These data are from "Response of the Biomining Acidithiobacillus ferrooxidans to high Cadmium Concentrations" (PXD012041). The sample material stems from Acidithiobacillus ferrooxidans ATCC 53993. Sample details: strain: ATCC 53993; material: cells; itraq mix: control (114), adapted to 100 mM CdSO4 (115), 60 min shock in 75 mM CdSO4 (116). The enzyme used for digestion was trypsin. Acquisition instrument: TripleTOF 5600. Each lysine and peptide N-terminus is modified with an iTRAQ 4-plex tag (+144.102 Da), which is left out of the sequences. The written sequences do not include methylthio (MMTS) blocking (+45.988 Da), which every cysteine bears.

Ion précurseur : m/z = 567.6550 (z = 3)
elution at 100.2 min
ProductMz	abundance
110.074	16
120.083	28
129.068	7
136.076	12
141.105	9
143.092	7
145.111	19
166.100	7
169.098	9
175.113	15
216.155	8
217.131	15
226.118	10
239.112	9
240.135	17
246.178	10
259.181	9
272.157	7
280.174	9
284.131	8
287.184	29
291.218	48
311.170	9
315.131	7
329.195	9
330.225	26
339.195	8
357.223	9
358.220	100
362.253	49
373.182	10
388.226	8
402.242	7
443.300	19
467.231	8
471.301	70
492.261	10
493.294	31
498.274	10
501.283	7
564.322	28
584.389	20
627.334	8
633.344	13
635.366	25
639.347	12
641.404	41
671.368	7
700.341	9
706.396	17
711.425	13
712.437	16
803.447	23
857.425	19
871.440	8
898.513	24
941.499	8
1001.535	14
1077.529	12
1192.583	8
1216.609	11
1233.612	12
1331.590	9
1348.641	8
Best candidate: AAAILGAADPAAAMAK, probability 99%
Elemental formula: C69[13C]6H129N19[15N]2O21S; Calculated monoisotopic mass: 1699.9535 Da; Intensity explained: 55%; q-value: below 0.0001; Protein match: Thiol:disulfide interchange protein DsbG (DN052_00115, A0A2W1KQH2); Position in protein: 185-200; Precursor neutral mass: 1699.943 Da
Fragment matches: int(PA) (169.098), int(PAA) (240.135), b2 (287.184), y1 (291.218), int(PAAA) (311.170), int(GAAD) (315.131), a3 (330.225), b3 (358.220), y2 (362.253), b4 (471.301), y3 (493.294), y4 (564.322), b5 (584.389), y5 (635.366), b6 (641.404), y6 (706.396), b7 (712.437), y7 (803.447), b9 (898.513)